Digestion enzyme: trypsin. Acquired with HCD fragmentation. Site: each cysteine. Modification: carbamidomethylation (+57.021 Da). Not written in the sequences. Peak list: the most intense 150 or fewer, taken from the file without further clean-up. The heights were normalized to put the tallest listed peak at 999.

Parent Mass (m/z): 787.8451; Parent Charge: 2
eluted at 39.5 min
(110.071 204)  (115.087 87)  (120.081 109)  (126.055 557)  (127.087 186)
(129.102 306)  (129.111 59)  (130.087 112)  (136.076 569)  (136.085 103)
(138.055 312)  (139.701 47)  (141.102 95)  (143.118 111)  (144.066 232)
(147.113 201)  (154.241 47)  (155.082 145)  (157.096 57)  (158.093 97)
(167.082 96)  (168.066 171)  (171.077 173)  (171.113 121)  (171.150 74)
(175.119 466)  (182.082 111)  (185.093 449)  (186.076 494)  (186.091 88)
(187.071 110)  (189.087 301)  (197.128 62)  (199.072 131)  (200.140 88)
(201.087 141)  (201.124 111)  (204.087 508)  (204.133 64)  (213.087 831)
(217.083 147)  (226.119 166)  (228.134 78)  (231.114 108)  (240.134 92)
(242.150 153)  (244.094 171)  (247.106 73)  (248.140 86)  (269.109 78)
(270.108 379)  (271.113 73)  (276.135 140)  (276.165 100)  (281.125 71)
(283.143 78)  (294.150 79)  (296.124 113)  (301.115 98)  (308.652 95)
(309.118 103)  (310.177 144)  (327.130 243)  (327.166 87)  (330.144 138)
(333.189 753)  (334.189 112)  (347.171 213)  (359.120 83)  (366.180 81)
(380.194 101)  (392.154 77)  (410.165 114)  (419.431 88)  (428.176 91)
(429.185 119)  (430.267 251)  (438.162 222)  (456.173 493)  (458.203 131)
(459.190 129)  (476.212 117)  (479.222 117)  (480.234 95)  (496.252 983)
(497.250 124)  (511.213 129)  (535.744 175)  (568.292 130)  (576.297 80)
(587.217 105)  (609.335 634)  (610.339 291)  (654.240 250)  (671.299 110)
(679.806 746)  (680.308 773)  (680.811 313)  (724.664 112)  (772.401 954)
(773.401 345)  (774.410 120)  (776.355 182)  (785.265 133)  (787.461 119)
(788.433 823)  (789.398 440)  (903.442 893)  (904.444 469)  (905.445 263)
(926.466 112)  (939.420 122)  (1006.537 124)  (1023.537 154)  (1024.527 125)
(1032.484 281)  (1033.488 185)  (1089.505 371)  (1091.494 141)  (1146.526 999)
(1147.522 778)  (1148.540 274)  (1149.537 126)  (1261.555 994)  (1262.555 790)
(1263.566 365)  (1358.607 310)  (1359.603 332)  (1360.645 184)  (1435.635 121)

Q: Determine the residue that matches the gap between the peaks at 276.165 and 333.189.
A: The residue mass of glycine (G) is 57.021, which matches the gap of 57.024.

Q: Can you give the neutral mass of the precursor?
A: Evaluating 2 × (m/z − 1.00728) gives 1573.676 Da.

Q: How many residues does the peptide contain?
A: Number of residues: 14.

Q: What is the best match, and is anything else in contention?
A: ESPDGGEMYLYGTR
Certainty: 99%
Lower-ranked matches: none

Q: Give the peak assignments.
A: 175.119 = y(1), 276.165 = y(2), 333.189 = y(3), 496.252 = y(4), 609.335 = y(5), 772.401 = y(6), 903.442 = y(7), 1032.484 = y(8), 1089.505 = y(9), 1146.526 = y(10), 1261.555 = y(11), 1358.607 = y(12), 679.806 = y(12)^2, 217.083 = b(2), 158.093 = y(1)-17, 479.222 = y(4)-17, 671.299 = y(12)-17^2, 199.072 = b(2)-18, 296.124 = b(3)-18, 654.240 = b(7)-18, 189.087 = a(2), 157.096 = internal SP-28, 167.082 = internal SP-18, 185.093 = internal SP, 187.071 = internal GE, 213.087 = internal PD, 244.094 = internal GGE, 270.108 = internal PDG, 327.130 = internal PDGG, 359.120 = internal DGGE, 456.173 = internal PDGGE, 587.217 = internal PDGGEM, 136.076 = Imm-Y, 271.113 = internal PDG M+1, 334.189 = y(3) M+1, 497.250 = y(4) M+1, 610.339 = y(5) M+1, 680.308 = y(12)^2 M+1, 680.811 = y(12)^2 M+2, 773.401 = y(6) M+1, 774.410 = y(6) M+2, 904.444 = y(7) M+1, 905.445 = y(7) M+2, 1033.488 = y(8) M+1, 1147.522 = y(10) M+1, 1262.555 = y(11) M+1, 1263.566 = y(11) M+2, 1359.603 = y(12) M+1

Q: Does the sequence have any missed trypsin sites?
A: No missed cleavages.

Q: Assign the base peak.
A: Peak at m/z 1146.526, assigned y(10): the last 10 residues (GGEMYLYGTR), charge 1+.

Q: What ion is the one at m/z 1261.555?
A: Identity of m/z 1261.555: y(11) - the last 11 residues (DGGEMYLYGTR), charge 1+.

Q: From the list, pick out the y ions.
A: y1, y2, y3, y4, y5, y6, y7, y8, y9, y10, y11 and y12.